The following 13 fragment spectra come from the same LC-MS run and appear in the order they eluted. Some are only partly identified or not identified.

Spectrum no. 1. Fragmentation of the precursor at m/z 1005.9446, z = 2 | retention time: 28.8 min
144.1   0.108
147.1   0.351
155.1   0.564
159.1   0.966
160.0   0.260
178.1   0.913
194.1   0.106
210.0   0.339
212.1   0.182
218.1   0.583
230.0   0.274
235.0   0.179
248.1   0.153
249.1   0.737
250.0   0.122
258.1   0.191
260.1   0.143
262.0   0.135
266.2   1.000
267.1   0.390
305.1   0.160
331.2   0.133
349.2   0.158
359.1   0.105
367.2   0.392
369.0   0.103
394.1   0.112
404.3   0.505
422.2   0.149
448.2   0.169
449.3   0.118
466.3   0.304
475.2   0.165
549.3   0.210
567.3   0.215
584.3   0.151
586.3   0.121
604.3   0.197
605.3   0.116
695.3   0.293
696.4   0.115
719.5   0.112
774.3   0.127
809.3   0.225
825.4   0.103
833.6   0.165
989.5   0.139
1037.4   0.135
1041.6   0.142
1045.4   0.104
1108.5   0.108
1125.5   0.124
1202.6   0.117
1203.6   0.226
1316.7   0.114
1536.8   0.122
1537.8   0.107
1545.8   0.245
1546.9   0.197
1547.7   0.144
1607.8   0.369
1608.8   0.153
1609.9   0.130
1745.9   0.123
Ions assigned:
mz,ion
266.2,b2
159.1,imm W
249.1,b2-NH3
218.1,y2
404.3,y3
367.2,b3
1607.8,b15
147.1,y1
466.3,b4
695.3,b6
1545.8,y14
809.3,b7
567.3,b5
549.3,b5-H2O
1546.9,y14 isotope
604.3,y5
448.2,b4-H2O
475.2,y4
833.6,y7
349.2,b3-H2O
1608.8,b15 isotope
248.1,b2-H2O
989.5,b9-H2O
1745.9,y16
586.3,y5-H2O
1202.6,y11
696.4,b6 isotope
1316.7,y12
719.5,y6
Peptide: HQTVTQNTN[Ammonia-loss]GNNDEAWAK (40%); or HQTVTQNTNGN[Ammonia-loss]NDEAWAK (20%); or HQTVTQNTNGNN[Ammonia-loss]DEAWAK (5%)

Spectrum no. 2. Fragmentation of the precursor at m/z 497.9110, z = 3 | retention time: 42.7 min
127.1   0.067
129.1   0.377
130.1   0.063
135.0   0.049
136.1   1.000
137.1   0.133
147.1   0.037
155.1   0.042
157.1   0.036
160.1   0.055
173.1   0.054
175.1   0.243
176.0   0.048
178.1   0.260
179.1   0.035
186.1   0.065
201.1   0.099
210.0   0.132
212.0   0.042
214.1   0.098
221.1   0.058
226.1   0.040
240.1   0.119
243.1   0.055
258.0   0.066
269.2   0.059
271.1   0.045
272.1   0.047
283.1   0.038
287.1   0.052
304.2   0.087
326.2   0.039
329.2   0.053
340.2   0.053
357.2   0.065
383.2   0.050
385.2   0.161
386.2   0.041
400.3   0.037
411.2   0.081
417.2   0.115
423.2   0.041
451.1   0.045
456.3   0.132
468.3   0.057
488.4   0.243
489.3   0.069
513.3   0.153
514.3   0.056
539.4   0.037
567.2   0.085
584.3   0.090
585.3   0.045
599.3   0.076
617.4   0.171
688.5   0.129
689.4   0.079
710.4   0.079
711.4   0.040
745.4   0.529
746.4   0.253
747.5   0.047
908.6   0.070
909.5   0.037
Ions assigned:
mz,ion
136.1,imm Y
745.4,y7
129.1,a1
746.4,y7 isotope
175.1,y1
488.4,y4
617.4,y5
385.2,b4
513.3,b6
456.3,b5
688.5,y6
417.2,y3
214.1,b2
584.3,b7
304.2,y2
567.2,b7-NH3
599.3,y5-H2O
908.6,y8
489.3,y4 isotope
357.2,a4
186.1,a2
514.3,b6 isotope
243.1,a3
287.1,y2-NH3
271.1,b3
585.3,b7 isotope
386.2,b4 isotope
909.5,y8 isotope
400.3,y3-NH3
Peptide: [Carbamidomethyl]-VGGNAGAYGAEALER (90%)

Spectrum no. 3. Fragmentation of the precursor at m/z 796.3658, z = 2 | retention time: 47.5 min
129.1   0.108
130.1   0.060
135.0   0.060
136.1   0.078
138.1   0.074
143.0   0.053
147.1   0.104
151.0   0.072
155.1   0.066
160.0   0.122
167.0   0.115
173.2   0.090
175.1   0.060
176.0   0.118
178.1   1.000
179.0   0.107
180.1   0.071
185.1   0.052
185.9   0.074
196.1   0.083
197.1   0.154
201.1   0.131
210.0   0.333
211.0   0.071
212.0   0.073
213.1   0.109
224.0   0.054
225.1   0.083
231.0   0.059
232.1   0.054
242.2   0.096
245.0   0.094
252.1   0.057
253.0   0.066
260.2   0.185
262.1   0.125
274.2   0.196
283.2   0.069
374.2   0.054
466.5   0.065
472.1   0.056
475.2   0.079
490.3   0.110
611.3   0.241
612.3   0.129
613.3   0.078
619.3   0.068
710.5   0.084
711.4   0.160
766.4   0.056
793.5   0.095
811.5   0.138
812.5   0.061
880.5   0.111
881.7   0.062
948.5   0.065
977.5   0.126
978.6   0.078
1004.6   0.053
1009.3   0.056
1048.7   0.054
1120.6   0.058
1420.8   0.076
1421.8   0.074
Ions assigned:
mz,ion
260.2,y2
880.5,y7
490.3,y4
129.1,y1-H2O
147.1,y1
242.2,y2-H2O or a2
173.2,b1
710.5,y12++
619.3,y5
881.7,y7 isotope
1120.6,y9-NH3
252.1,b2-H2O
766.4,y6
Peptide: [Carbamidomethyl]-DPGQQENFETELK (25%); or D[Carbamidomethyl]PGQQENFETELK (5%)

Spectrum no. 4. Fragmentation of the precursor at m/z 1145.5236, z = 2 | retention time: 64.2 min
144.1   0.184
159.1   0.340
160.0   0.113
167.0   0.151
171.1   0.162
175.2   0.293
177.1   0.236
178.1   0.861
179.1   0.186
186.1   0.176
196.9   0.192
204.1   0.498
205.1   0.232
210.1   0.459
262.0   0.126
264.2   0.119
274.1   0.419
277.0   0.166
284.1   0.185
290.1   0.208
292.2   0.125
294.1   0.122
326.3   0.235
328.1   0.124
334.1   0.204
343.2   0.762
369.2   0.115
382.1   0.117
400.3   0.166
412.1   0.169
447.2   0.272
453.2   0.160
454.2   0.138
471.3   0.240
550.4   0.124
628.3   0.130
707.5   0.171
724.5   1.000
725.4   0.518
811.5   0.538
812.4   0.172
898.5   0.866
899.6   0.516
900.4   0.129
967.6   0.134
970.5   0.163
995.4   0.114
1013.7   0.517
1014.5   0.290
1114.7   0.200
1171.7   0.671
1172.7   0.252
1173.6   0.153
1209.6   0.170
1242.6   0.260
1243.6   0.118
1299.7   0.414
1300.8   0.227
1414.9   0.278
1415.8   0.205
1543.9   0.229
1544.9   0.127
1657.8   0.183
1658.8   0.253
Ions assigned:
mz,ion
724.5,y7
898.5,y9
343.2,y3
1171.7,y12
811.5,y8
725.4,y7 isotope
1013.7,y10
899.6,y9 isotope
1299.7,y14
159.1,imm W
175.2,y1
1014.5,y10 isotope
447.2,b4
1242.6,y13
1172.7,y12 isotope
471.3,y4
326.3,y3-NH3
1543.9,y16
1300.8,y14 isotope
1114.7,y11
1657.8,y17
812.4,y8 isotope
707.5,y7-NH3
171.1,b2
453.2,y4-H2O
1544.9,y16 isotope
1243.6,y13 isotope
Peptide: IGFEWNEDGAGTN[Deamidated]SSPGVQPAR (85%)

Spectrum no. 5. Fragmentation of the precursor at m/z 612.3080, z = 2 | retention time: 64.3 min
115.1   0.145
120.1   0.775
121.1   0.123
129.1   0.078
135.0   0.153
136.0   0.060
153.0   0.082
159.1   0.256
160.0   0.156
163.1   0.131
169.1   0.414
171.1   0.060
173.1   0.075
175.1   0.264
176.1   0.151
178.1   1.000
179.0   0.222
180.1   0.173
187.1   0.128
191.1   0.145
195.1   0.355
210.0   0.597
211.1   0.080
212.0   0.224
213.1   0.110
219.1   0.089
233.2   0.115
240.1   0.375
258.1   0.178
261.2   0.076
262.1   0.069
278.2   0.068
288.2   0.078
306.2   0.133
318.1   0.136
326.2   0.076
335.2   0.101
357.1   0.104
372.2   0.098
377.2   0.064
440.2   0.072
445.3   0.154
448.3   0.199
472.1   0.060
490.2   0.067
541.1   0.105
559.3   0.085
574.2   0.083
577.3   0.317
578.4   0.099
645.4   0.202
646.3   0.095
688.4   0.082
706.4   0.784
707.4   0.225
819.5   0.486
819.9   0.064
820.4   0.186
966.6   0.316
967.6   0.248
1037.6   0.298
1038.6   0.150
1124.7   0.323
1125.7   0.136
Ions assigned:
mz,ion
706.4,y5
120.1,imm F
819.5,y6
169.1,b2-H2O
240.1,b3-H2O
1124.7,y9
577.3,y4
966.6,y7
1037.6,y8
175.1,y1
159.1,a2
967.6,y7 isotope
707.4,y5 isotope
448.3,y3
258.1,b3
1038.6,y8 isotope
1125.7,y9 isotope
318.1,y2-NH3
187.1,b2
335.2,y2
578.4,y4 isotope
559.3,y4-H2O
688.4,y5-H2O
377.2,a4
Peptide: VSAFLEEIC[Carbamidomethyl]R (99%)

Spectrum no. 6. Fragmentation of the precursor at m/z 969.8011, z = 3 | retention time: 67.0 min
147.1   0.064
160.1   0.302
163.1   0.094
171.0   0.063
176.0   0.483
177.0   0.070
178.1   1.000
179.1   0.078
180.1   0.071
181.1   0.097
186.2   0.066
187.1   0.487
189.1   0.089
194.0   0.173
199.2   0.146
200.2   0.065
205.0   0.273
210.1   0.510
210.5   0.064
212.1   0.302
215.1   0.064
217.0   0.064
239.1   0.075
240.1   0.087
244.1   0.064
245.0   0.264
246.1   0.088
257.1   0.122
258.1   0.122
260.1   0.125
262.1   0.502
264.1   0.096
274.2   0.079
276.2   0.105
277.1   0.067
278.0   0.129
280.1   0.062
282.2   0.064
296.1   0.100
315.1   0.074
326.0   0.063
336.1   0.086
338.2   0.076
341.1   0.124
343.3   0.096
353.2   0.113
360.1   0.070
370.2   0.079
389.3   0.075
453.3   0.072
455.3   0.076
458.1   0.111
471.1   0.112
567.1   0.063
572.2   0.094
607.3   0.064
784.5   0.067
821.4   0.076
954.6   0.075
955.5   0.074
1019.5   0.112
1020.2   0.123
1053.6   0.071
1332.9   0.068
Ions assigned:
mz,ion
187.1,a2
245.0,y4++
471.1,b4
276.2,y2
343.3,b3
954.6,y8
389.3,y3
315.1,a3
453.3,b4-H2O
1053.6,y9
784.5,y13++
147.1,y1
215.1,b2
Peptide: TLQQIASEPQDEHVDYVESYSVIEK (90%)

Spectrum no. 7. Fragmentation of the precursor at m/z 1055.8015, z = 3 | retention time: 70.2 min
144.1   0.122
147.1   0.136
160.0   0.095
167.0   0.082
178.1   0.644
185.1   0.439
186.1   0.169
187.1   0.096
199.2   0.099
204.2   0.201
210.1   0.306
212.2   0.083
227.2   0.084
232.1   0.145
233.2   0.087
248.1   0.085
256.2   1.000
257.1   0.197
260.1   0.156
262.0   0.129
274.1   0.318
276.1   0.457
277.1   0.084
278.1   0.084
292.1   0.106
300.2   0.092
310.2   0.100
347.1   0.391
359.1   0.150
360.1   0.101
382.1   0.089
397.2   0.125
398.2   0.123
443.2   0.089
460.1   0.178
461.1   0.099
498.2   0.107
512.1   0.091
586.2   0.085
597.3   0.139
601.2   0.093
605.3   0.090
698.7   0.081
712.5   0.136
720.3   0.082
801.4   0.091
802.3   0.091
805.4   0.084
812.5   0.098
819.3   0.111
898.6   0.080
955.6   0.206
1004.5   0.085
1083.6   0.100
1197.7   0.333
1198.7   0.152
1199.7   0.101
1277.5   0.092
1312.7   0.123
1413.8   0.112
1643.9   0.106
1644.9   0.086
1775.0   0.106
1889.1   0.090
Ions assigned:
mz,ion
276.1,b2
347.1,b3
1197.7,y11
955.6,y9
460.1,b4
1198.7,y11 isotope
597.3,y5
712.5,y6
147.1,y1
397.2,y3
1312.7,y12
1413.8,y13
819.3,b7
498.2,y4
292.1,y2-H2O
1643.9,y15
310.2,y2
1083.6,y10
199.2,y3++
812.5,b14++
801.4,b7-H2O
1644.9,y15 isotope
248.1,a2
898.6,y8
Peptide: DC[Carbamidomethyl]ALDEDTC[Carbamidomethyl]VVIMTETN[Deamidated]NKGSVDVTSYK (50%); or DC[Carbamidomethyl]ALDEDTC[Carbamidomethyl]VVIMTETNN[Deamidated]KGSVDVTSYK (45%)

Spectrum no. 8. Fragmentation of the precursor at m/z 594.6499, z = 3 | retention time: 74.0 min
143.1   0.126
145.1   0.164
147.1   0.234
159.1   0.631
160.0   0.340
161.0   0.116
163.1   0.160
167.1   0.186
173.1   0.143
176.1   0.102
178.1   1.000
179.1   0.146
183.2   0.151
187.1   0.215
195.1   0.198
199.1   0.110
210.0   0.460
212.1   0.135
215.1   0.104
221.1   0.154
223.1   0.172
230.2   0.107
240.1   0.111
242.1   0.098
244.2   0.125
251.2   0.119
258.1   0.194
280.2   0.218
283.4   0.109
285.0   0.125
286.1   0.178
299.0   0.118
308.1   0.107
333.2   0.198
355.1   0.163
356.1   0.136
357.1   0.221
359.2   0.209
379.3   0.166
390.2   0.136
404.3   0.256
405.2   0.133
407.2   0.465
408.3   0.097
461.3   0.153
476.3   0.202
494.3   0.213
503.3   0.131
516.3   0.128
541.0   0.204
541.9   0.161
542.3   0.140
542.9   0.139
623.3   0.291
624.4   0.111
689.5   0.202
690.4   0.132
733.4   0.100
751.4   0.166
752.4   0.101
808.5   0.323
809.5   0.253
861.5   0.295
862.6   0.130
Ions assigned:
mz,ion
159.1,imm W
407.2,b3
808.5,b7
861.5,y7
623.3,b5
404.3,y3
147.1,y1
280.2,a2
494.3,b4
689.5,y5
195.1,b1
333.2,y2
167.1,a1 or y2++
751.4,b6
461.3,b8++
503.3,y4
862.6,y7 isotope
516.3,y9++
624.4,b5 isotope
308.1,b2
752.4,b6 isotope
733.4,b6-H2O
408.3,b3 isotope
Peptide: [Carbamidomethyl]-HIVSEQGITAWVAWK (70%)

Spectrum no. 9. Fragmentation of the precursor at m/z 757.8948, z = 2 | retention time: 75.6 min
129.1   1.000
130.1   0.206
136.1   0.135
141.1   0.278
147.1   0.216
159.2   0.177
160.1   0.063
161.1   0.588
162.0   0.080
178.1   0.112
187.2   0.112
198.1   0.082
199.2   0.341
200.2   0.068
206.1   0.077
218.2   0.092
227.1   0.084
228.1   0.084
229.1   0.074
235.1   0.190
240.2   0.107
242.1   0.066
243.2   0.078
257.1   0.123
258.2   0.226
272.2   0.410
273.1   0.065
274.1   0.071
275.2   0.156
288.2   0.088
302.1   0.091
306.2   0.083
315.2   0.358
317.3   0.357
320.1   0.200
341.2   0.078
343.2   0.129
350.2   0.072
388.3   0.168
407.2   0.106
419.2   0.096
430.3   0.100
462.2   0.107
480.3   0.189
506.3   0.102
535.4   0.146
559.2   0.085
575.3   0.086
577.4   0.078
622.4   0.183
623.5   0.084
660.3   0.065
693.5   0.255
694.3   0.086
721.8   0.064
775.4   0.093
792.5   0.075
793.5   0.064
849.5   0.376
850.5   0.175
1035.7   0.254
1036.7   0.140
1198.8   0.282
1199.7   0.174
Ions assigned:
mz,ion
129.1,y1-H2O
161.1,a1
849.5,y8
317.3,b2
1198.8,y10
693.5,y6
1035.7,y9
258.2,y2-NH3
147.1,y1
480.3,b3
622.4,y5
159.2,imm W
850.5,y8 isotope
1199.7,y10 isotope
388.3,y3
275.2,y2
535.4,y4
1036.7,y9 isotope
136.1,imm Y
257.1,y2-H2O
462.2,b3-H2O
694.3,y6 isotope
623.5,y5 isotope
792.5,y7
Peptide: M[Carbamidomethyl]KYWGVASFLQK (35%); or [Carbamidomethyl]-MKYWGVASFLQK (35%); or MK[Carbamidomethyl]YWGVASFLQK (5%)

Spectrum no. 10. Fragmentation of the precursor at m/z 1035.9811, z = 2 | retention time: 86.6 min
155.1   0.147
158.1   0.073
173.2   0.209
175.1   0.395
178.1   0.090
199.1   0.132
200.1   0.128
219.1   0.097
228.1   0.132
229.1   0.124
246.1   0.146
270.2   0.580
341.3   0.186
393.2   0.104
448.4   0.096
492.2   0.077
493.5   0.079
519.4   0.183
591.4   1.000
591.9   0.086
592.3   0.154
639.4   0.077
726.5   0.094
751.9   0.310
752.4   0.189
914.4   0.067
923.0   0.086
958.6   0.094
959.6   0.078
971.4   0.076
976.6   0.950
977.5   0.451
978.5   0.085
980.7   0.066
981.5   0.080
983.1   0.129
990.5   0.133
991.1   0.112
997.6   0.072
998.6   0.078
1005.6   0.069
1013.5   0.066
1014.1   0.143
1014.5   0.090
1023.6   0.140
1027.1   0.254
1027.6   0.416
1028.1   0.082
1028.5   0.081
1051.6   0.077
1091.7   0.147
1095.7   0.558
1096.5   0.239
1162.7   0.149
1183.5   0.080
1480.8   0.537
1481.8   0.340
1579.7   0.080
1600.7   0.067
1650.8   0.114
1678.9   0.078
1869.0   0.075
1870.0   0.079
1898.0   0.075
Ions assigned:
mz,ion
591.4,b5
976.6,y8
1095.7,b10
1480.8,y13
977.5,y8 isotope
175.1,y1
1481.8,y13 isotope
1027.1,parent-H2O++
1096.5,b10 isotope
341.3,b3
1162.7,y10
1091.7,y9
246.1,y2
228.1,y2-H2O
199.1,a2
1650.8,a15
393.2,y3
958.6,y8-H2O
726.5,y6
923.0,y16++
1579.7,b14
1678.9,b15
492.2,y4
639.4,y5
1869.0,a17
158.1,y1-NH3
1600.7,y14-NH3
980.7,b9
Peptide: LLNLDGTC[Carbamidomethyl]ADSYSFVFAR, carrying a sodium ion in place of a proton (+21.982 Da) at an undetermined site (90%)

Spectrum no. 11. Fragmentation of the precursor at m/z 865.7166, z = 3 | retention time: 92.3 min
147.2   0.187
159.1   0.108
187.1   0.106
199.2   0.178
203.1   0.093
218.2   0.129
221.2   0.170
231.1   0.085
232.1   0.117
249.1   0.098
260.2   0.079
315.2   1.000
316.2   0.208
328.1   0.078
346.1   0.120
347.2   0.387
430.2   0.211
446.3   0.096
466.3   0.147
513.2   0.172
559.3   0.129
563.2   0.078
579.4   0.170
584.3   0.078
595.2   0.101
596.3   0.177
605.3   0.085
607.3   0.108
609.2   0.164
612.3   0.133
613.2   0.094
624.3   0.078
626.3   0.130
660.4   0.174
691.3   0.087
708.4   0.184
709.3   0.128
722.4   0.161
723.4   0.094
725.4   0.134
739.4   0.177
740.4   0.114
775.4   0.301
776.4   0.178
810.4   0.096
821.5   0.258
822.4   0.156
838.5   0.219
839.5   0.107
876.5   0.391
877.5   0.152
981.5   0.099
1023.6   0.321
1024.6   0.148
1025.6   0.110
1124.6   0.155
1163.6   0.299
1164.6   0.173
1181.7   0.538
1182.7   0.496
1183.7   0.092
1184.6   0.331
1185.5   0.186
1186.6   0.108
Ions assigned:
mz,ion
315.2,y3
1181.7,y11
1182.7,y11 isotope
876.5,y8
1184.6,b10
1023.6,y9
775.4,y7
821.5,b7-NH3
838.5,b7
430.2,y4
147.2,y1
1185.5,b10 isotope
199.2,a2
776.4,y7 isotope
596.3,a5
739.4,b6
660.4,y6
722.4,b6-NH3
822.4,b7-NH3 isotope
1124.6,y10
877.5,y8 isotope
1024.6,y9 isotope
559.3,y5
218.2,y2
159.1,imm W
607.3,b5-NH3
839.5,b7 isotope
981.5,b8-NH3
723.4,b6-NH3 isotope
563.2,y10++
624.3,b5
Peptide: LLN[Ammonia-loss]NWDVC[Carbamidomethyl]ADMVGTFTDTEDPAK (35%); or LLNN[Ammonia-loss]WDVC[Carbamidomethyl]ADMVGTFTDTEDPAK (35%)

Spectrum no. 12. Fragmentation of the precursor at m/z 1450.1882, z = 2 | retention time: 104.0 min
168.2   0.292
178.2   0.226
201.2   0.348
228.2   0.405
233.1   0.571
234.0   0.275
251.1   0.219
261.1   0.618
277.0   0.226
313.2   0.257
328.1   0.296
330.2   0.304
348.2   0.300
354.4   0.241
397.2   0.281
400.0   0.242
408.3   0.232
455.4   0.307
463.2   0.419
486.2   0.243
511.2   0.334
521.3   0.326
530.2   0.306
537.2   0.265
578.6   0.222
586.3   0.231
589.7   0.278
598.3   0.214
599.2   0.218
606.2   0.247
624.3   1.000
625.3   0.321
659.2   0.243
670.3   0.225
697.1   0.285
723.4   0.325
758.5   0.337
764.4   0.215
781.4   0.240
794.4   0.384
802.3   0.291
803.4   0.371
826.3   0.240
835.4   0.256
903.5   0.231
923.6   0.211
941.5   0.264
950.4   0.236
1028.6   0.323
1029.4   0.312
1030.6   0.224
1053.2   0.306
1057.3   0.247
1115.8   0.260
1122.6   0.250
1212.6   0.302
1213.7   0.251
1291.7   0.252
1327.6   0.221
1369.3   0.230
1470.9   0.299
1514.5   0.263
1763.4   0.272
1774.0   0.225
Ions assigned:
mz,ion
624.3,y5
261.1,y2
228.2,b3
794.4,y7
803.4,b8
723.4,y6
1028.6,y9
625.3,y5 isotope
1212.6,y11
537.2,y4
941.5,y8
313.2,a4
1213.7,y11 isotope
408.3,y3
670.3,b7-H2O
599.2,b6-H2O
Peptide: LGGLM[Oxidation]EADVNEEGVQEALSFAVSEFNK (90%)

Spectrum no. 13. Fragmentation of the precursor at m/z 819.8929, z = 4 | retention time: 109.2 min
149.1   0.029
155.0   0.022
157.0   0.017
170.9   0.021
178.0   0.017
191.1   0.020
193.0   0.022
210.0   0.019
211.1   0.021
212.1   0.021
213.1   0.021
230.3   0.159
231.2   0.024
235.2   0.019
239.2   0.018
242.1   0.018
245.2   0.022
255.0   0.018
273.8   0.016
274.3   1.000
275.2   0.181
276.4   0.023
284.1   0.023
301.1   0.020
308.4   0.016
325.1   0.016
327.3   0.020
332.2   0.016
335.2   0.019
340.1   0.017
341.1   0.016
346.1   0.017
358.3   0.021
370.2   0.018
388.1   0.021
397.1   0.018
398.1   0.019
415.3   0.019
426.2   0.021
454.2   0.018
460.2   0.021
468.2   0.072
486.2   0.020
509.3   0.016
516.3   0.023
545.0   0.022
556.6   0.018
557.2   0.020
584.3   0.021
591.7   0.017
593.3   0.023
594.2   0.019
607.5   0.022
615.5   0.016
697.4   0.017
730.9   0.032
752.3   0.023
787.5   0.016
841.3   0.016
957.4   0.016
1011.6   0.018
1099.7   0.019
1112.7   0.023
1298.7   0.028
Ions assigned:
mz,ion
230.3,b2
593.3,y5
545.0,b9++
584.3,b5
Peptide: KTKPEC[Carbamidomethyl]PC[Carbamidomethyl]SEEISDTSQEPSPPKAFAVTR (40%)

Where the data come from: Proteolytic enzyme: trypsin. Frag. method: HCD. Expect fragment mass errors of up to 0.5 m/z.